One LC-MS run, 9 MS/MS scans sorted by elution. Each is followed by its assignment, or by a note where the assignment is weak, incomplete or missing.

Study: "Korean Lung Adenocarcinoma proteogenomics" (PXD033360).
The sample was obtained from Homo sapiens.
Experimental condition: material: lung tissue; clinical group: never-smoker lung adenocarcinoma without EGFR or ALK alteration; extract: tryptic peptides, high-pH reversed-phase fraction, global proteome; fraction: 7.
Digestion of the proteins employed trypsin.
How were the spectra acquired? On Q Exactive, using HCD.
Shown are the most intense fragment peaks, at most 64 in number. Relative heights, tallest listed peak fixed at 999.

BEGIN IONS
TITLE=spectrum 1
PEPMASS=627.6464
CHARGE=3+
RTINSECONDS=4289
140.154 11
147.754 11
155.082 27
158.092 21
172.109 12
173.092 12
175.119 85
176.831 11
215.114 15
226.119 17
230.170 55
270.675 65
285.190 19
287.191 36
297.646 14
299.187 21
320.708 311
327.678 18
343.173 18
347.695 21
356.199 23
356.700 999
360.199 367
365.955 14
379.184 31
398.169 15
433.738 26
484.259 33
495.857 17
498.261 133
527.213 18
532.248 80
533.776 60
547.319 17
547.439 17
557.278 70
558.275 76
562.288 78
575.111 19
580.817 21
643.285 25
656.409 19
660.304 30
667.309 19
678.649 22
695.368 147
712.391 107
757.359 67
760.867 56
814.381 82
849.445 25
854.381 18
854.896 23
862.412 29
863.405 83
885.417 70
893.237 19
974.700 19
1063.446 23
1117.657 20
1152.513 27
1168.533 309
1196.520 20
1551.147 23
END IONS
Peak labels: y1 +R at 175.119, y3 +QG at 360.199, y5 +GD at 532.248, y6 +Q at 660.304, y7 +P at 757.359, y7 2+ at 379.184, y8 +G at 814.381, y9 +A at 885.417, y12 +PGE at 1168.533, b1 +(tmt)-G at 287.191, b3 2+ +PR at 270.675, b4 2+ +G at 299.187, b5 +D at 712.391, b5 2+ at 356.700, b7 2+ +PG at 433.738, b8 2+ +E at 498.261, b9 2+ +A at 533.776, b10 2+ +G at 562.288, b14 2+ at 760.867, y1-NH3 at 158.092, y2-NH3 at 215.114, y3-NH3 at 343.173, y6-NH3 at 643.285, b5-NH3 at 695.368, b5-H2O 2+ at 347.695, b7-NH3 at 849.445, int. PG at 155.082, int. PQ at 226.119, int. PQGD at 398.169, intact tag at 230.170
Matches:
  (tmt)-GPRGDPGEAGPQGDQGR selected as M+1 [99%]
Monoisotopic mass: 1878.9135 Da
Backbone bonds with an ion: 12 of 16
Observed mass: 1879.917 Da (M+1 peak)

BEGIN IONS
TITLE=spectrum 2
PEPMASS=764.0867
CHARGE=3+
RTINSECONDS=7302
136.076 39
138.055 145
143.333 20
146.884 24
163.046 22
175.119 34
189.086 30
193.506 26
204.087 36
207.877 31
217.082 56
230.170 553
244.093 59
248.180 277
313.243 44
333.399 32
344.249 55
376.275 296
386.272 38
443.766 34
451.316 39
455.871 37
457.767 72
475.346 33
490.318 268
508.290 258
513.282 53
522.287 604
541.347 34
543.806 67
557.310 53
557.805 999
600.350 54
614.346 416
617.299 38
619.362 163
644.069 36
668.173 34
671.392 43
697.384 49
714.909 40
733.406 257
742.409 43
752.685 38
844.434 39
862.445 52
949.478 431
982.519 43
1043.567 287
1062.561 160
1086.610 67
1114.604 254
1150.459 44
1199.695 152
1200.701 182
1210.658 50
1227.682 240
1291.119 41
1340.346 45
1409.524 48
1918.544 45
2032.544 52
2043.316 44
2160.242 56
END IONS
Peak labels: y1 +K(tmt) at 376.275, y2 +N at 490.318, y3 +E at 619.362, y4 +N at 733.406, y5 +E at 862.445, y6 +S at 949.478, y7 +I at 1062.561, b1 +(tmt)-R at 386.272, b7 2+ at 457.767, b8 +E at 1043.567, b8 2+ at 522.287, b9 +A at 1114.604, b9 2+ at 557.805, b10 +L at 1227.682, b10 2+ at 614.346, y5-H2O at 844.434, b5-NH3 at 697.384, b8-H2O 2+ at 513.282, b10-NH3 at 1210.658, a9 at 1086.610, a10 at 1199.695, int. SE-CO at 189.086, int. SE at 217.082, int. EN at 244.093, intact tag at 230.170, a10 isotope at 1200.701
Matches:
  (tmt)-RPSSGISEALISENENK(tmt) selected as M+1 [99%]
Monoisotopic mass: 2288.2378 Da
Backbone bonds with an ion: 11 of 16
Observed mass: 2289.238 Da (M+1 peak)

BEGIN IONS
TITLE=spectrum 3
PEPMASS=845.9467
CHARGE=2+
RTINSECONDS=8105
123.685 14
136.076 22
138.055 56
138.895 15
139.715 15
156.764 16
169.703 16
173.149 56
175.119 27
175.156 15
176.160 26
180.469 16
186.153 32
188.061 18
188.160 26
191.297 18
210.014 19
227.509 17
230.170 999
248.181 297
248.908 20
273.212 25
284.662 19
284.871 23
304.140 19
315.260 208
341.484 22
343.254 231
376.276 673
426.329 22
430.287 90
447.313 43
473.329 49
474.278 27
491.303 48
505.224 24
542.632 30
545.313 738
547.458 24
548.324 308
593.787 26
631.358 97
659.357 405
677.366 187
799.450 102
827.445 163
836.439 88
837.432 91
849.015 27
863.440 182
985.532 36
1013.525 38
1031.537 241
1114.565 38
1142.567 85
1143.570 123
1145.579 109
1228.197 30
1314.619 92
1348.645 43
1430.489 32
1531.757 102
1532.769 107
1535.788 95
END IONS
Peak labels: y1 +K(tmt) at 376.276, y2 +D at 491.303, y3 +G at 548.324, y4 +E at 677.366, y5 +W at 863.440, y7 +PA at 1031.537, y8 +N at 1145.579, b1 +(tmt)-L at 343.254, b2 +S at 430.287, b3 +D at 545.313, b4 +N at 659.357, b6 +PA at 827.445, b7 +W at 1013.525, b8 +E at 1142.567, b10 +GD at 1314.619, y2-NH3 at 474.278, a1 at 315.260, a4 at 631.358, a6 at 799.450, a7 at 985.532, p-H2O 2+ at 836.439, intact tag at 230.170, b8 isotope at 1143.570
Matches:
  (tmt)-LSDNPAWEGDK(tmt) selected as M+1 [99%]
Monoisotopic mass: 1688.8775 Da
Backbone bonds with an ion: 9 of 10
Observed mass: 1689.879 Da (M+1 peak)

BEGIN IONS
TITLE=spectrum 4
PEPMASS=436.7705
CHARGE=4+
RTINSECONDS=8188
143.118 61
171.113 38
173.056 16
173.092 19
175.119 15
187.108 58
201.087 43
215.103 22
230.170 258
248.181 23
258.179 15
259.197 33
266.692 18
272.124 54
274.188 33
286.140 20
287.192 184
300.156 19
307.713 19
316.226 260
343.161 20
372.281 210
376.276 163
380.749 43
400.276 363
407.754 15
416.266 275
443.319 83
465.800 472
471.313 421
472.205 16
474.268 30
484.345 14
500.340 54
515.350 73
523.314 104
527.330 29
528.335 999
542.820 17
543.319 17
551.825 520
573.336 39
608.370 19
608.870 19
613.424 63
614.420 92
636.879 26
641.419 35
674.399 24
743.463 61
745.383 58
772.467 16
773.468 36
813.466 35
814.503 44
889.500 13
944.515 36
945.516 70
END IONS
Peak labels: y1 +K(tmt) at 376.276, y2 2+ +R at 266.692, y3 2+ +V at 316.226, y4 2+ +E at 380.749, y5 2+ +A at 416.266, y6 2+ +V at 465.800, y7 2+ +D at 523.314, y8 2+ +G at 551.825, y9 2+ +L at 608.370, y10 2+ +G at 636.879, b1 +(tmt)-G at 287.192, b2 +L at 400.276, b3 +A at 471.313, b4 +G at 528.335, b5 +L at 641.419, b7 +GD at 813.466, y2-NH3 at 515.350, y2-NH3 2+ at 258.179, y3-NH3 at 614.420, y3-NH3 2+ at 307.713, y4-NH3 at 743.463, y5-NH3 at 814.503, y5-NH3 2+ at 407.754, y8-H2O 2+ at 542.820, a1 at 259.197, a2 at 372.281, a3 at 443.319, a4 at 500.340, a5 at 613.424, int. GL-CO at 143.118, int. GL at 171.113, int. GD at 173.056, int. AE-CO at 173.092, int. DV-CO at 187.108, int. AE at 201.087, int. DV at 215.103, int. GDV at 272.124, int. LGD at 286.140, int. VAE at 300.156, int. GLGD at 343.161, intact tag at 230.170, y8-H2O 2+ isotope at 543.319, y9 2+ isotope at 608.870
Matches:
  (tmt)-GLAGLGDVAEVRK(tmt) selected as M+1 [99%]
Monoisotopic mass: 1742.0456 Da
Backbone bonds with an ion: 12 of 12
Observed mass: 1743.053 Da (M+1 peak)

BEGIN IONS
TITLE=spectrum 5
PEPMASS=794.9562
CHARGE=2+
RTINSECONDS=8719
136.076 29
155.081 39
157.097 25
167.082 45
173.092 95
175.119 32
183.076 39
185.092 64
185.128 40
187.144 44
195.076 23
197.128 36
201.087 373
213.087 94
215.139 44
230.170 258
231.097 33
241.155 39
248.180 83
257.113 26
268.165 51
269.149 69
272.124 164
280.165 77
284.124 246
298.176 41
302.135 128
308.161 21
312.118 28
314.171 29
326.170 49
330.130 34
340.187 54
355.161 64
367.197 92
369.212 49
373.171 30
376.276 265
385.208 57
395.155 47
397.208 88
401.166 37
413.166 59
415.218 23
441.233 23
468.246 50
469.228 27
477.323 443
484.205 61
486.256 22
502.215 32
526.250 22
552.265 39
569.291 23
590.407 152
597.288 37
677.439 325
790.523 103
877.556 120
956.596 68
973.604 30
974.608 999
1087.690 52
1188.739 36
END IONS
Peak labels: y1 +K(tmt) at 376.276, y2 +T at 477.323, y3 +I at 590.407, y4 +S at 677.439, y5 +L at 790.523, y6 +S at 877.556, y7 +P at 974.608, y8 +L at 1087.690, y9 +T at 1188.739, b2 +AE at 201.087, b3 +A at 272.124, b4 +E at 401.166, b5 +T at 502.215, y7-H2O at 956.596, b2-H2O at 183.076, b5-H2O at 484.205, b6-H2O at 597.288, a2 at 173.092, a4 at 373.171, int. PS-CO at 157.097, int. PS-H2O at 167.082, int. PS at 185.092, int. TL-CO at 187.144, int. TL-H2O at 197.128, int. ET-H2O at 213.087, int. TL at 215.139, int. ET at 231.097, int. LPS-H2O at 280.165, int. AET-H2O at 284.124, int. LPS at 298.176, int. AET at 302.135, int. EAE-H2O at 312.118, int. EAE at 330.130, int. PSLS at 385.208, int. AETL at 415.218, int. ETLP at 441.233, intact tag at 230.170
Matches:
  AEAETLPSLSITK(tmt) [99%]
Monoisotopic mass: 1587.8922 Da
Backbone bonds with an ion: 11 of 12
Observed mass: 1587.898 Da

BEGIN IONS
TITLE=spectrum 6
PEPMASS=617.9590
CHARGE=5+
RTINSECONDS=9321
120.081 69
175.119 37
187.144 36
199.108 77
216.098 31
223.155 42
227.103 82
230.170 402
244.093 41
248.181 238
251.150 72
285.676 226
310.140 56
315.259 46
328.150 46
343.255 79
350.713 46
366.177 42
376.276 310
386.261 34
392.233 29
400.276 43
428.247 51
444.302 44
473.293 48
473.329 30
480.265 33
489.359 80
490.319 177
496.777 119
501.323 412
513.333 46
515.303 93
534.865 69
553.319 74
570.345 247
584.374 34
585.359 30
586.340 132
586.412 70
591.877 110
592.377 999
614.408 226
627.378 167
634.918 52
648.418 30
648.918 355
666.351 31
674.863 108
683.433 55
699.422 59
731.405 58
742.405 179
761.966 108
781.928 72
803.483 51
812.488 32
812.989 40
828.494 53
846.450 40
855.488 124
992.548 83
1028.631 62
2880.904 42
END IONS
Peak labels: y1 +K(tmt) at 376.276, y2 +N at 490.319, y3 +H at 627.378, y4 +D at 742.405, y5 +L at 855.488, y5 2+ at 428.247, y6 +H at 992.548, y6 2+ at 496.777, y7 2+ +L at 553.319, y9 2+ +NE at 674.863, y10 2+ +L at 731.405, y11 2+ +T at 781.928, y12 2+ +E at 846.450, b1 +(tmt)-L at 343.255, b2 +T at 444.302, b3 +G at 501.323, b4 +I at 614.408, b6 2+ +PK(tmt) at 534.865, b7 2+ +D at 592.377, b8 2+ +L at 648.918, b10 2+ +PE at 761.966, b11 2+ +T at 812.488, y2-NH3 at 473.293, y9-NH3 2+ at 666.351, b11-H2O 2+ at 803.483, a1 at 315.259, a3 at 473.329, a4 at 586.412, int. PE-CO at 199.108, int. NE-CO at 216.098, int. LH-CO at 223.155, int. PE at 227.103, int. NE at 244.093, int. LH at 251.150, int. PET-H2O at 310.140, int. PET at 328.150, int. HLD at 366.177, int. PK(tmt)D at 570.345, int. IPK(tmt)D at 683.433, intact tag at 230.170, b11 2+ isotope at 812.989
Matches:
  (tmt)-LTGIPK(tmt)DLPETLNELHLDHNK(tmt) selected as M+1 [99%]
Monoisotopic mass: 3083.7588 Da
Backbone bonds with an ion: 18 of 20
Observed mass: 3084.759 Da (M+1 peak)

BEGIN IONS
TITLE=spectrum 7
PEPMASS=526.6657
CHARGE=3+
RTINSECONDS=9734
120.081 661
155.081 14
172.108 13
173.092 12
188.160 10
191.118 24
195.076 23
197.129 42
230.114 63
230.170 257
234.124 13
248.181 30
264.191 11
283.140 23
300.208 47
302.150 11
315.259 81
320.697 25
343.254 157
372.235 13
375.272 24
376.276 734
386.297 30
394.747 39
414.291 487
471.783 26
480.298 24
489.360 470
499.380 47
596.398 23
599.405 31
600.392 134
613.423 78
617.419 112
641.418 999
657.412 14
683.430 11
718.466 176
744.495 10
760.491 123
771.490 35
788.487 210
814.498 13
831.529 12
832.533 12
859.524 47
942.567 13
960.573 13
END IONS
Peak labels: y1 +K(tmt) at 376.276, y2 +I at 489.360, y3 +Q at 617.419, y4 +T at 718.466, b1 +(tmt)-L at 343.254, b2 +A at 414.291, b4 +LN at 641.418, b5 +F at 788.487, b6 +A at 859.524, b7 +T at 960.573, y3-H2O at 599.405, y3-NH3 at 600.392, y5-H2O at 771.490, b7-H2O at 942.567, a1 at 315.259, a2 at 386.297, a3 at 499.380, a4 at 613.423, a5 at 760.491, a6 at 831.529, int. AT-H2O at 155.081, int. AT at 173.092, int. TQ at 230.114, imm. F at 120.081, intact tag at 230.170, a6 isotope at 832.533
Matches:
  (tmt)-LALNFATQIK(tmt) selected as M+1 [99%]
Monoisotopic mass: 1575.9754 Da
Backbone bonds with an ion: 8 of 9
Observed mass: 1576.975 Da (M+1 peak)

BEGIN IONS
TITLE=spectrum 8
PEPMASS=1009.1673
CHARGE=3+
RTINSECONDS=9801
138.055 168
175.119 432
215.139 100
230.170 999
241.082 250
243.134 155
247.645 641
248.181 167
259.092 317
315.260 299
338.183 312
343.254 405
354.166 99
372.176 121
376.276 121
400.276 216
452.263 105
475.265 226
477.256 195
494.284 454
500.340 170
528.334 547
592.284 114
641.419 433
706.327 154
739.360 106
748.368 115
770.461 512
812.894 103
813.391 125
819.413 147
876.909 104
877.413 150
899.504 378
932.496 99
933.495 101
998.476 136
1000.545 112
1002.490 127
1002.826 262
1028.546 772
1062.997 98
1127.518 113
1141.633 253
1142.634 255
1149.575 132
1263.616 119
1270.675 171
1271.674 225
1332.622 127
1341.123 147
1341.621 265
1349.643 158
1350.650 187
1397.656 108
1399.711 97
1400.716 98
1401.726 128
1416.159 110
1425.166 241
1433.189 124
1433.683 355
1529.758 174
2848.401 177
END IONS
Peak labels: y1 +R at 175.119, y2 +Y at 338.183, y3 +R at 494.284, y3 2+ at 247.645, y7 2+ at 475.265, y12 2+ at 748.368, y16 2+ at 998.476, y17 2+ +E at 1062.997, y18 2+ +E at 1127.518, y22 2+ at 1341.123, b1 +(tmt)-L at 343.254, b2 +G at 400.276, b3 +Q at 528.334, b4 +L at 641.419, b5 +E at 770.461, b6 +E at 899.504, b7 +E at 1028.546, b8 +L at 1141.633, b9 +E at 1270.675, b10 +E at 1399.711, y3-NH3 at 477.256, y4-NH3 at 592.284, y5-NH3 at 706.327, y6-NH3 at 819.413, y7-NH3 at 932.496, y11-H2O at 1349.643, y12-H2O 2+ at 739.360, a1 at 315.260, a3 at 500.340, p-H2O 3+ at 1002.490, p-NH3 3+ at 1002.826, int. LE-CO at 215.139, int. EE-H2O at 241.082, int. LE at 243.134, int. EE at 259.092, int. LEE-H2O at 354.166, int. LEE at 372.176, intact tag at 230.170, y7-NH3 isotope at 933.495, b8 isotope at 1142.634, b9 isotope at 1271.674, y22 2+ isotope at 1341.621, y11-H2O isotope at 1350.650, b10 isotope at 1400.716, b10 2nd isotope at 1401.726
Matches:
  (tmt)-LGQLEEELEEEQSN(deam)SELLNDRYR selected as M+2 [45%]
  (tmt)-LGQLEEELEEEQ(deam)SNSELLNDRYR selected as M+2 [40%]
  (tmt)-LGQLEEELEEEQSNSELLNDRYR selected as M+3 [5%]
The extra dalton could be deamidation or an isotope peak.
Observed mass: 3024.480 Da (M+2 peak)

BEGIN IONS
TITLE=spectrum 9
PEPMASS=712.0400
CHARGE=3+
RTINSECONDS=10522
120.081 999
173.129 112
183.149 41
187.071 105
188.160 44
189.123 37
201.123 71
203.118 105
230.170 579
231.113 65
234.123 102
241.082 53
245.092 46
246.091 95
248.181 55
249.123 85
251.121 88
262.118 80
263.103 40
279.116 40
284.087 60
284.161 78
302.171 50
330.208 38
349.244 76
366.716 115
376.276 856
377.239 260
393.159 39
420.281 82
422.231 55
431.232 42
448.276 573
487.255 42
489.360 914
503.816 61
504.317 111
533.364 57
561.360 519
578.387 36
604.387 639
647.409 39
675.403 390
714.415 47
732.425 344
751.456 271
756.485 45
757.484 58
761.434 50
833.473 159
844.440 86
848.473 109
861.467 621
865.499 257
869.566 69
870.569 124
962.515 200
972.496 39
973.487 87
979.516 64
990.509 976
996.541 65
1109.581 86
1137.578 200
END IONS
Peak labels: y1 +K(tmt) at 376.276, y2 +L at 489.360, y3 +D at 604.387, y4 +F at 751.456, y5 +N at 865.499, y6 +M at 996.541, b1 +(tmt)-F at 377.239, b2 +A at 448.276, b3 +L at 561.360, b4 +N at 675.403, b5 +G at 732.425, b6 +E at 861.467, b7 +E at 990.509, b8 +F at 1137.578, y5-NH3 at 848.473, y6-NH3 at 979.516, b5-H2O at 714.415, b6-NH3 at 844.440, b7-H2O at 972.496, b7-NH3 at 973.487, a1 at 349.244, a2 at 420.281, a3 at 533.364, a4 at 647.409, a6 at 833.473, a7 at 962.515, a8 at 1109.581, int. GE at 187.071, int. NF-CO at 234.123, int. MN at 246.091, int. FM-CO at 251.121, int. NF at 262.118, int. FD at 263.103, int. FM at 279.116, int. FMN at 393.159, imm. F at 120.081, intact tag at 230.170
Matches:
  (tmt)-FALNGEEFMNFDLK(tmt) selected as M+1 [99%]
Monoisotopic mass: 2132.1018 Da
Backbone bonds with an ion: 13 of 13
Observed mass: 2133.098 Da (M+1 peak)